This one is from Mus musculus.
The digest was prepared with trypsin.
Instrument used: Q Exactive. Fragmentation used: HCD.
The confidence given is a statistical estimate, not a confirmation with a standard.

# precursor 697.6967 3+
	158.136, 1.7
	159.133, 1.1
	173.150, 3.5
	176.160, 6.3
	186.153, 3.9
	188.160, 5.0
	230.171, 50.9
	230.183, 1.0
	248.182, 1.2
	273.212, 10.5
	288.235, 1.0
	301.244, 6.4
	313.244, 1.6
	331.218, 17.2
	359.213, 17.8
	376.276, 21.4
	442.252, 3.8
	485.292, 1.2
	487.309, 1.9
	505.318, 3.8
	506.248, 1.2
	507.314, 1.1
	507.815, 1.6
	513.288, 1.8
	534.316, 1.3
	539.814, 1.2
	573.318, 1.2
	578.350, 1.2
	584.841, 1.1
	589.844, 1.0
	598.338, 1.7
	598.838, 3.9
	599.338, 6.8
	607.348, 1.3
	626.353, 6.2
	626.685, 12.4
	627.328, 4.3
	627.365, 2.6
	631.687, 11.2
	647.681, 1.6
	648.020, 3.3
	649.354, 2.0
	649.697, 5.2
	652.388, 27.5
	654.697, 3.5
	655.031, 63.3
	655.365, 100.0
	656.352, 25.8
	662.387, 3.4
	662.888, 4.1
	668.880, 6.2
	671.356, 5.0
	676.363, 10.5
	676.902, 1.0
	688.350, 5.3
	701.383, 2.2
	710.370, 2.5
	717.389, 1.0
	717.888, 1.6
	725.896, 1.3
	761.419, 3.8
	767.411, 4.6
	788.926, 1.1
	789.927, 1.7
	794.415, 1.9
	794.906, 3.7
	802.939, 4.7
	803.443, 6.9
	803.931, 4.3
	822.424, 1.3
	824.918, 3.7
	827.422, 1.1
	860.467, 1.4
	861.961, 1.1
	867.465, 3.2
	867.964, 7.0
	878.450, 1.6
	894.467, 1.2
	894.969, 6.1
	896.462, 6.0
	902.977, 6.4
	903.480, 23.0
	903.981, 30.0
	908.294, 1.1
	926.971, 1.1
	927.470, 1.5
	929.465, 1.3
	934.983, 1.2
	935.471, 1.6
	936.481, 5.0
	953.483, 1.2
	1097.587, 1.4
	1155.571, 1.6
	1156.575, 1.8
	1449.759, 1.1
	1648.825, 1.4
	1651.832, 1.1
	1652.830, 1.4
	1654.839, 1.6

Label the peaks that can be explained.
y1 376.276
y2 505.318
y3 652.388
y4 767.411
y5 896.462
y6++ 627.365
b1 359.213
b2 506.248
y2-H2O 487.309
y5-H2O 878.450
b2-CH4SO 442.252
b3-CH4SO 513.288
b4-CH4SO 627.328
a1 331.218
precursor-CH4SO+++ 676.363
tag ion 230.171

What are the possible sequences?
[TMT6plex]-EM[Oxidation]ANM[Oxidation]K[TMT6plex]EDFEK[TMT6plex], near certain, 99%